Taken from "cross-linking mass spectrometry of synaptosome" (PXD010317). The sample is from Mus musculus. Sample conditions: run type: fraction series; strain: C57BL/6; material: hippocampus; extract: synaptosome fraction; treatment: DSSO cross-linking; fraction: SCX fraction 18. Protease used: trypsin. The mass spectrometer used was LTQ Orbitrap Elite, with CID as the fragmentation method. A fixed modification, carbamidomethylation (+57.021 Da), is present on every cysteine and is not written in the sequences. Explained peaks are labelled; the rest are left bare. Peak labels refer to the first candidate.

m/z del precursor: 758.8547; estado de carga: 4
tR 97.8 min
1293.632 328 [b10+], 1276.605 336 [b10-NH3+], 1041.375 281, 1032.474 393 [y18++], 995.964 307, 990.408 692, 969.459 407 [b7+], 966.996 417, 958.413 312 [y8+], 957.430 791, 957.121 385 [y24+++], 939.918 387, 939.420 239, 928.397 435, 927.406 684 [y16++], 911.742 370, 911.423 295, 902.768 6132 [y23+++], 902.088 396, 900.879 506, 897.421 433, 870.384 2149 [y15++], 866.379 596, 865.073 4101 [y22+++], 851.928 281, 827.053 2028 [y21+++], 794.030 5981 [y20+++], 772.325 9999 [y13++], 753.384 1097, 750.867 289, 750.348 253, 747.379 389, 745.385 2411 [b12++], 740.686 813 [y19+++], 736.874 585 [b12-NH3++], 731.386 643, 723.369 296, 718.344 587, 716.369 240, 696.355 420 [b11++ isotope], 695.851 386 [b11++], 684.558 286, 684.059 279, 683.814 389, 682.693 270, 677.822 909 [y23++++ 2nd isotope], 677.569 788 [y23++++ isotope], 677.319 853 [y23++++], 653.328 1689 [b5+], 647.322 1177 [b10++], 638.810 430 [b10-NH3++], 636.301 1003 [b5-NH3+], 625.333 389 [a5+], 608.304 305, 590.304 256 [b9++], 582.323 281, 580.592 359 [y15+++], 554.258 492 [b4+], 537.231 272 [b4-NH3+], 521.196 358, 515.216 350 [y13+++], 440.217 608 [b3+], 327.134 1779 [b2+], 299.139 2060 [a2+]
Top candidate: YYLNVCRPLNPVPGCDRYASACQMK (almost certain, 99%)
PTMs: only the fixed ones
Chemical formula: C130H202N38O38S4
Calculated monoisotopic mass: 3031.3925 Da
Precursor mass error: -0.9 ppm
Intensity explained: 81%
Cleavages seen: 12 of 24
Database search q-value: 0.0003
Protein match: Cation-independent mannose-6-phosphate receptor (Igf2r, Q07113)
Location: 802-826